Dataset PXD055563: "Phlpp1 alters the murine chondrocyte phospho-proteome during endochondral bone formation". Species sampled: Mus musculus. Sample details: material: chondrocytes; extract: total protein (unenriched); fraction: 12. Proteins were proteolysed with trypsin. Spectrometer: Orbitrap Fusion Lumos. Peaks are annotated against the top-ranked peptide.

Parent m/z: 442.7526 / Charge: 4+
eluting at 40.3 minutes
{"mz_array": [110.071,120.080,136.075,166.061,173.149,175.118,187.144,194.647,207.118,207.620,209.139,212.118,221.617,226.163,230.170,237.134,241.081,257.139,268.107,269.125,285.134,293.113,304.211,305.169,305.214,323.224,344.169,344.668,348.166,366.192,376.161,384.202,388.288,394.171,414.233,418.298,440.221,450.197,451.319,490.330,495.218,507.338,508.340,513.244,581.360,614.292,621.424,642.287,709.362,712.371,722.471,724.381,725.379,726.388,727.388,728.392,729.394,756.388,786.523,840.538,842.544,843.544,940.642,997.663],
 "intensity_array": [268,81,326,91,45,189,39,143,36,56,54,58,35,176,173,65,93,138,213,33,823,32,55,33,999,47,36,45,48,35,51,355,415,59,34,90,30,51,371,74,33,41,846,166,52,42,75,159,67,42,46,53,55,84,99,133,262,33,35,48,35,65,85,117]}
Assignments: 110.071 is imm. H, 120.080 is imm. F, 209.139 is internal-HV-CO, 226.163 is y1++, 237.134 is internal-HV, 257.139 is a2, 285.134 is b2, 305.214 is whole tag, 366.192 is b3-H2O, 384.202 is b3, 451.319 is y1, 490.330 is y2-H2O, 495.218 is internal-HVEE, 508.340 is y2, 513.244 is b4, 614.292 is a5, 642.287 is b5, 940.642 is y3, 997.663 is y4
Interpretation: FHVEEEGK[TMTpro]GK[TMTpro] (confidence 0.99)
Elemental formula: C67[13C]14H128N16[15N]4O23 | Theoretical neutral mass: 1766.9812 Da | Mass error: +0.0 ppm | Bond coverage: 8 of 9 | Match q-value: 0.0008 | Observed mass: 1766.981 Da